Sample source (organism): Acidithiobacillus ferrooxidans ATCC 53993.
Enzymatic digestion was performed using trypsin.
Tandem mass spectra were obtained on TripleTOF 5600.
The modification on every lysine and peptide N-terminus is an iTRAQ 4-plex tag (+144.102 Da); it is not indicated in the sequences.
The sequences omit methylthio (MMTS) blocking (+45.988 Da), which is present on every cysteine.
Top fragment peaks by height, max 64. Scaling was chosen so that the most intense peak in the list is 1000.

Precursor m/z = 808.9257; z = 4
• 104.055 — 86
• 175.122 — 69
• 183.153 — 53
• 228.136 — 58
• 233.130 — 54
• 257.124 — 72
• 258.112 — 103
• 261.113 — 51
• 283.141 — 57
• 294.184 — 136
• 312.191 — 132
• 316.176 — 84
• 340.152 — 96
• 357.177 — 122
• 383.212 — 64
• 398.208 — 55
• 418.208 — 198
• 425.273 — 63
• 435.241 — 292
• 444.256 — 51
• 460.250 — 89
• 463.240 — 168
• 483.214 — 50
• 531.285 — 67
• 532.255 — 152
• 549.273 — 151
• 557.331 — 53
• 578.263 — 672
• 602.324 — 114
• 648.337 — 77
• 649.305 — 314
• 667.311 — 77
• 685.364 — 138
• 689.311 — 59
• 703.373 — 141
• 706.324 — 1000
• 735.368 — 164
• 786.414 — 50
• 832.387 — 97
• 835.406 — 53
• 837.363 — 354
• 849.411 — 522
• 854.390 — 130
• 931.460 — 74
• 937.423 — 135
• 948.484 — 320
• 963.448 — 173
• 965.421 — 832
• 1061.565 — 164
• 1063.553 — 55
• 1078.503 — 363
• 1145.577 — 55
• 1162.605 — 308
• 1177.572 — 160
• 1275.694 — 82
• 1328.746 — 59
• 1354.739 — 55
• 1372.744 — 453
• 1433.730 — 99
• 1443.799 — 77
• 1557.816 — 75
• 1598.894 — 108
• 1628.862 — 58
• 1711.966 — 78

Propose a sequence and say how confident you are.
* GNFDAGMQIVQEVAANAPITLVNSVNPYR, 90%

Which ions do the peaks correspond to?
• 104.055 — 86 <?>
• 175.122 — 69 <?>
• 183.153 — 53 <?>
• 228.136 — 58 <?>
• 233.130 — 54 <?>
• 257.124 — 72 <internal AAN>
• 258.112 — 103 <?>
• 261.113 — 51 <?>
• 283.141 — 57 <?>
• 294.184 — 136 <?>
• 312.191 — 132 <internal PIT>
• 316.176 — 84 <b2>
• 340.152 — 96 <?>
• 357.177 — 122 <internal VQE>
• 383.212 — 64 <?>
• 398.208 — 55 <?>
• 418.208 — 198 <y3-NH3>
• 425.273 — 63 <internal PITL>
• 435.241 — 292 <a3>
• 444.256 — 51 <?>
• 460.250 — 89 <?>
• 463.240 — 168 <b3>
• 483.214 — 50 <?>
• 531.285 — 67 <y9++>
• 532.255 — 152 <y4-NH3>
• 549.273 — 151 <y4>
• 557.331 — 53 <?>
• 578.263 — 672 <b4>
• 602.324 — 114 <?>
• 648.337 — 77 <y5>
• 649.305 — 314 <b5>
• 667.311 — 77 <?>
• 685.364 — 138 <?>
• 689.311 — 59 <?>
• 703.373 — 141 <?>
• 706.324 — 1000 <b6>
• 735.368 — 164 <y6>
• 786.414 — 50 <?>
• 832.387 — 97 <y7-NH3>
• 835.406 — 53 <?>
• 837.363 — 354 <b7>
• 849.411 — 522 <y7>
• 854.390 — 130 <?>
• 931.460 — 74 <y8-NH3>
• 937.423 — 135 <a8>
• 948.484 — 320 <y8>
• 963.448 — 173 <?>
• 965.421 — 832 <b8>
• 1061.565 — 164 <y9>
• 1063.553 — 55 <?>
• 1078.503 — 363 <b9>
• 1145.577 — 55 <y10-NH3>
• 1162.605 — 308 <y10>
• 1177.572 — 160 <b10>
• 1275.694 — 82 <y11>
• 1328.746 — 59 <?>
• 1354.739 — 55 <y12-H2O>
• 1372.744 — 453 <y12>
• 1433.730 — 99 <?>
• 1443.799 — 77 <y13>
• 1557.816 — 75 <y14>
• 1598.894 — 108 <?>
• 1628.862 — 58 <y15>
• 1711.966 — 78 <?>